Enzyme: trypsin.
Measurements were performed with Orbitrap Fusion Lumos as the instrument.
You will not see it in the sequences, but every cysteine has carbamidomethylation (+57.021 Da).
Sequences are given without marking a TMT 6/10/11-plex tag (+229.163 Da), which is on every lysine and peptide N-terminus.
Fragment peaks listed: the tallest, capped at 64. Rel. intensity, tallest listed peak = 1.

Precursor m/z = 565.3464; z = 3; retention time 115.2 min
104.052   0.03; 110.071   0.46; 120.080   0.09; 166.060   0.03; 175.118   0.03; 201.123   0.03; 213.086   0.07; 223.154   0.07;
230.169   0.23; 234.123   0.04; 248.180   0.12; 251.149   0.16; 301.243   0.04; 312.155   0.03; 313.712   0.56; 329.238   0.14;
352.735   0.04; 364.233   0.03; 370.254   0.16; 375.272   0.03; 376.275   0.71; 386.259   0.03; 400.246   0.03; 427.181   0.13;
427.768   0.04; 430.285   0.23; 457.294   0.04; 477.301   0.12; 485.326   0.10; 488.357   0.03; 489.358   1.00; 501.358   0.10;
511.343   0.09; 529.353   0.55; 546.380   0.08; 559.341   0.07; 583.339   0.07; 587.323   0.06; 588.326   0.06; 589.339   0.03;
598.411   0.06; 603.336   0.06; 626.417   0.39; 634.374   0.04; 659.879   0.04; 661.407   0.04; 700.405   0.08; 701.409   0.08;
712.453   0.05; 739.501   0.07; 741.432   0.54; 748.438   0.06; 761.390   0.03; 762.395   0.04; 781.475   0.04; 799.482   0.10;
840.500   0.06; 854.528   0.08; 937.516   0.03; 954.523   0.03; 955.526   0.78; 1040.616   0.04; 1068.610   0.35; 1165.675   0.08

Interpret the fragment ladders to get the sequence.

Neutral precursor mass: 1693.017 Da, from m/z 565.3464 at charge 3+.

y series, reading in from the C-terminus, initial value water plus a proton (19.018):
y1 376.275: +357.257 = K(+229.16)
y2 489.358: +113.083 = L/I
y4 739.501: +250.143 = a gap consistent with H + L/I
y5 854.528: +115.027 = D
y? 1165.675: +311.147 = a gap, not read here
What is left from the last y ion to MH+: 528.35 = a gap, not read here

The b series goes from the N-terminus, and its starting value is a proton (1.007):
b1 329.238: +328.231 = V with the terminal +229.16
b2 430.285: +101.047 = T
b3 529.353: +99.068 = V
b5 741.432: +212.079 = a gap consistent with D + P
b6 840.500: +99.068 = V
b7 955.526: +115.026 = D
b8 1068.610: +113.084 = L/I
Whole peptide (MH+, less water) minus the last b ion: 607.40 = a gap, not read here

From b 1068.610, y 489.358 and the neutral mass: 137.06 = H

So far the sequence reads VTV(212.079 Da)VDLHLK, with masses in place of the unread parts. Any L could be I.

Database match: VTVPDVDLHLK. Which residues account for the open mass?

Gap 212.079 -> PD (212.080)
Calculated mass 1693.018 Da; observed 1693.017 Da.

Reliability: secure
Peak labels: y1 at 376.275; y2 at 489.358; y3++ at 313.712; y4 at 739.501; y4++ at 370.254; y5 at 854.528; y5++ at 427.768; y6++ at 477.301; y8 at 1165.675; y8++ at 583.339; b1 at 329.238; b2 at 430.285; b3 at 529.353; b5 at 741.432; b6 at 840.500; b7 at 955.526; b8 at 1068.610; b9++ at 603.336; b10++ at 659.879; b3-H2O at 511.343; b7-H2O at 937.516; a1 at 301.243; a3 at 501.358; a8 at 1040.616; prec-H2O+++ at 559.341; internal TV at 201.123; internal PD at 213.086; internal LH-CO at 223.154; internal LH at 251.149; internal VPD at 312.155; internal LHL at 364.233; internal PDVD at 427.181; imm H at 110.071; cleaved tag at 230.169